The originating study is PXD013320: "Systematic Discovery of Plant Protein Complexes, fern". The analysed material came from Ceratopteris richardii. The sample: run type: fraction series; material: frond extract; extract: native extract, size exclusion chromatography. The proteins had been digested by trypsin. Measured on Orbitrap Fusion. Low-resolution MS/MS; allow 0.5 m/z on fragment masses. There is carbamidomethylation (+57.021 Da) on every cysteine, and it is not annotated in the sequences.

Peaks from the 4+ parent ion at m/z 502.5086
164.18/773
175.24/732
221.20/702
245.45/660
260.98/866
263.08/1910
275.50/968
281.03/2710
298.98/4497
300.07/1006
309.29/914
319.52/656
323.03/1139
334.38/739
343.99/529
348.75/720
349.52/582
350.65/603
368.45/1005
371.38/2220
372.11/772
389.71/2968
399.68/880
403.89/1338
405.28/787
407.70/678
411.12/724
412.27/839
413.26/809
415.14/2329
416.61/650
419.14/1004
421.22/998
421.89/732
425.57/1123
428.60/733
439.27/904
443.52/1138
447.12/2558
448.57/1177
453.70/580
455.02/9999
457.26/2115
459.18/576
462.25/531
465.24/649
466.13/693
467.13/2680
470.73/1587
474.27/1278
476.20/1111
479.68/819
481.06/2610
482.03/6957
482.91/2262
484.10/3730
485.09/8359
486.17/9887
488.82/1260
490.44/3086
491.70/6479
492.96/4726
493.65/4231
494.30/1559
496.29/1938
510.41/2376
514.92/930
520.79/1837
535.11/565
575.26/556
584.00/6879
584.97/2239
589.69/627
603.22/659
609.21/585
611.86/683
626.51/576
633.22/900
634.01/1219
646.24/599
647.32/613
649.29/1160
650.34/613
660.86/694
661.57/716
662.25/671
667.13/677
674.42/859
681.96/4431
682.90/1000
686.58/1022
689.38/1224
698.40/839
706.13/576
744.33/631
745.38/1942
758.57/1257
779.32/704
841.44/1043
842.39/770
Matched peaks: 175.24 = y1; 649.29 = y5; 482.03 = y8 2+; 510.41 = y9 2+; 584.00 = y10 2+; 681.96 = y12 2+; 455.02 = y12 3+; 447.12 = b4; 841.44 = b8; 389.71 = y6 2+ or y10 3+; 650.34 = y5 M+1
Leading candidate: M(ox)EGIPTPVFGLAEVHHTR
Match confidence: 99%
Molecular formula: C89H139N25O26S | Calculated mass: 2006.0044 Da | Error: +0.5 ppm | Bonds covered: 7 of 17 | Order taken from the database: M1-I4, P5-T6, P7-V8, L11-E13, V14-T17